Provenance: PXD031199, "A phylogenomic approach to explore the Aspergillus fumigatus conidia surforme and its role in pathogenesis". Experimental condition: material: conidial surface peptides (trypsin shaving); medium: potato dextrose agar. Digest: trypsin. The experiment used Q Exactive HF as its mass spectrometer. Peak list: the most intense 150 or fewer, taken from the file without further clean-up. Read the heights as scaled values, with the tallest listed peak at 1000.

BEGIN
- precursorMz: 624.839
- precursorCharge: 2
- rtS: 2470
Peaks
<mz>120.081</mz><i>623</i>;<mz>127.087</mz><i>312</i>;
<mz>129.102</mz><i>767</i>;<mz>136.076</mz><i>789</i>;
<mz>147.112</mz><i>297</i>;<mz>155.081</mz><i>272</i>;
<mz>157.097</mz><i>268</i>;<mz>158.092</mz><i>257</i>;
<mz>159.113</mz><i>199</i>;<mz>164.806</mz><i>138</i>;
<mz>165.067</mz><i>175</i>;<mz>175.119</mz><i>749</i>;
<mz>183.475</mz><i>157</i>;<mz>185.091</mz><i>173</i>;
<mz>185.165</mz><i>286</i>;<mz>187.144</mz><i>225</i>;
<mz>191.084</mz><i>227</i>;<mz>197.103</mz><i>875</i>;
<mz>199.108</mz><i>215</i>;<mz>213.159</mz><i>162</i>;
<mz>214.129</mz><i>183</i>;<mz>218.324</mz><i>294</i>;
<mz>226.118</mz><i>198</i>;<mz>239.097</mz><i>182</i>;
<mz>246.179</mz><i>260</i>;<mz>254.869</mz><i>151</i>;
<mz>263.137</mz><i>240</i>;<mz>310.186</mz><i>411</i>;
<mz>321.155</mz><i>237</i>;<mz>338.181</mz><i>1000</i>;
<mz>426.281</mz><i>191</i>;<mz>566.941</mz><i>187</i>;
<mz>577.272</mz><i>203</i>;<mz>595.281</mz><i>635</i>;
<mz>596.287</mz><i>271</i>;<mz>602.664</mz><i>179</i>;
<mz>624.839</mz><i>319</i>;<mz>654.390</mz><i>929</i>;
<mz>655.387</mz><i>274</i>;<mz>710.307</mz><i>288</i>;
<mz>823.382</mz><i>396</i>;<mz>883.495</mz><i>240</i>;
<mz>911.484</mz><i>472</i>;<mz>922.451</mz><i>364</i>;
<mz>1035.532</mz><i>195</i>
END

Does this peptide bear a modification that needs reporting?
No modifications to list.

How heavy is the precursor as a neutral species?
1247.663 Da [(m/z − 1.00728) × 2].

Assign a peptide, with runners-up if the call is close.
GRLVIDQEYR [99%]

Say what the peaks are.
imm. Y (136.08) | y1-NH3 (158.09) | y1 (175.12) | internal-LV-CO (185.17) | b2-NH3 (197.10) | internal-LV (213.16) | b2 (214.13) | b3-NH3 (310.19) | y2-NH3 (321.16) | y2 (338.18) | b4 (426.28) | y4-H2O (577.27) | y4 (595.28) | y4 13C (596.29) | prec(2+) (624.84) | b6 (654.39) | b6 13C (655.39) | y5 (710.31) | y6 (823.38) | a8 (883.50) | b8 (911.48) | y7 (922.45) | y8 (1035.53)

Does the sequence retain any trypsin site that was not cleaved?
Missed sites: 1, after R2.